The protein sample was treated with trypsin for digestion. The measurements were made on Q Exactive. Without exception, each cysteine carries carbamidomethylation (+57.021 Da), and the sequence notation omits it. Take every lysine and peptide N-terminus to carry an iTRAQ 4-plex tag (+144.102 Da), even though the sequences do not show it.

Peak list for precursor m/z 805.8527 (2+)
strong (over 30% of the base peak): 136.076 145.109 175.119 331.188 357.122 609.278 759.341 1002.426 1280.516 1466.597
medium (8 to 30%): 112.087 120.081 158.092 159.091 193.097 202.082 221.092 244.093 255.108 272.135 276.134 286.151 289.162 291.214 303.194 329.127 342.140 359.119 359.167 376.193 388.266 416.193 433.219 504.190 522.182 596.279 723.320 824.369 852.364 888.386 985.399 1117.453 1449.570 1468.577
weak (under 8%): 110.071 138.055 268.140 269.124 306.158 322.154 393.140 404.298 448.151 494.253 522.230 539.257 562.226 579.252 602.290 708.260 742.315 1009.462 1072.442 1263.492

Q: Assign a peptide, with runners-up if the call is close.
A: WYDNEYGYSNR, near certain, 99%

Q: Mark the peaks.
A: 112.087 [Imm-R-NH3] | 136.076 [Imm-Y] | 145.109 [cleaved tag] | 158.092 [y1-NH3] | 159.091 [Imm-W] | 175.119 [y1] | 193.097 [internal-YG-CO] | 202.082 [internal-SN] | 221.092 [internal-YG] | 244.093 [internal-NE] | 272.135 [y2-NH3] | 289.162 [y2] | 303.194 [a1] | 331.188 [b1] | 359.119 [internal-DNE] | 359.167 [y3-NH3] | 376.193 [y3] | 393.140 [internal-YDN] | 494.253 [b2] | 522.182 [internal-YDNE] | 522.230 [y4-NH3] | 539.257 [y4] | 579.252 [y5-NH3] | 596.279 [y5] | 609.278 [b3] | 723.320 [b4] | 742.315 [y6-NH3] | 759.341 [y6] | 824.369 [a5] | 852.364 [b5] | 888.386 [y7] | 985.399 [y8-NH3] | 1002.426 [y8] | 1072.442 [b7] | 1117.453 [y9] | 1263.492 [y10-NH3] | 1280.516 [y10]